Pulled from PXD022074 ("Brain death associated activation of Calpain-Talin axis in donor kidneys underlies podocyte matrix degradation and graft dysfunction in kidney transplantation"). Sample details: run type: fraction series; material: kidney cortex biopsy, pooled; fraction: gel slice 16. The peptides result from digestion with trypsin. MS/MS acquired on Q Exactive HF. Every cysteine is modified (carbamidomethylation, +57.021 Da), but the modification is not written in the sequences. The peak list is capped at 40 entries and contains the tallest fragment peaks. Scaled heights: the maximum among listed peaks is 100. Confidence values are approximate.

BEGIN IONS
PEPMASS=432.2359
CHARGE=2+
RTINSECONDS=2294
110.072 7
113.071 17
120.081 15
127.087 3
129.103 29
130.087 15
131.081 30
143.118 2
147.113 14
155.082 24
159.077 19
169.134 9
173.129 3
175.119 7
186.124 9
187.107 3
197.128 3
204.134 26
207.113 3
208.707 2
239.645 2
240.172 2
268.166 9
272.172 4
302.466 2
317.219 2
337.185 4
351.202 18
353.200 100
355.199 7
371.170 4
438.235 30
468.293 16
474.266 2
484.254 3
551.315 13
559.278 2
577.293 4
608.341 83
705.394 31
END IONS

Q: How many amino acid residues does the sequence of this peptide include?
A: Residues: 9.

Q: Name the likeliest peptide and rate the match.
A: GTPGLSFGK 0.99

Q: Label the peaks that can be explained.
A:
  120.081 imm(F)
  127.087 int PG-CO
  129.103 y1-H2O+
  130.087 y1-NH3+
  131.081 a2+
  147.113 y1+
  155.082 int PG
  159.077 b2+
  186.124 y2-H2O+
  187.107 y2-NH3+
  204.134 y2+
  268.166 int PGL
  351.202 y3+
  353.200 y7++
  355.199 int PGLS
  438.235 y4+
  551.315 y5+
  608.341 y6+
  705.394 y7+

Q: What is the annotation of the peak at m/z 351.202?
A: You are looking at y3+ at m/z 351.202, which corresponds to the last 3 residues (FGK), charge 1+.